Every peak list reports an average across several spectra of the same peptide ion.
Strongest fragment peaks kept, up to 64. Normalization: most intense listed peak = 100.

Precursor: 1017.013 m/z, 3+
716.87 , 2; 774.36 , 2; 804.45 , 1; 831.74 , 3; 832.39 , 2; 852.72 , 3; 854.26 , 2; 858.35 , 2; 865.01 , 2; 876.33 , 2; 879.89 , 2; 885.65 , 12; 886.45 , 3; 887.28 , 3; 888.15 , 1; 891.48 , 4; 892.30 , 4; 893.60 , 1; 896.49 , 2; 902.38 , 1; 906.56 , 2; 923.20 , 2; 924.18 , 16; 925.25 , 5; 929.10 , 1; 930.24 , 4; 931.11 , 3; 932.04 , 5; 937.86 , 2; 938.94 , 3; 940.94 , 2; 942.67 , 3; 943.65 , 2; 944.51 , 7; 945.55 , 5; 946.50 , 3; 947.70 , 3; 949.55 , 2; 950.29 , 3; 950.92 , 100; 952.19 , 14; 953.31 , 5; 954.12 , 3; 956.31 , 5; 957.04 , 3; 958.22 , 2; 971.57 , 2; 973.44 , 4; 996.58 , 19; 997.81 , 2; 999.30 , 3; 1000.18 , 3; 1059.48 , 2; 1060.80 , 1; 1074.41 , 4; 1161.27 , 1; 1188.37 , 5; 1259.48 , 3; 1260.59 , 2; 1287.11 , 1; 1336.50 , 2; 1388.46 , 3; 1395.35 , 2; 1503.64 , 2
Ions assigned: b9-H3PO4 (896.49), y8 (952.19), y8 M+1 (953.31), b17^2+ (956.31)
Potential peptides:
1) (+28.03)-DAPAES(+79.97)DAEEEAEDDDNEGDDSDN(+0.98)ESK(+42.01): 0.45
2) (+28.03)-DAPAES(+79.97)DAEEEAEDDDN(+0.98)EGDDSDNESK(+42.01): 0.05

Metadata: Organism(s): Arabidopsis thaliana. How were the ions fragmented? By CID. MS2 resolution: low (0.5 m/z tolerance).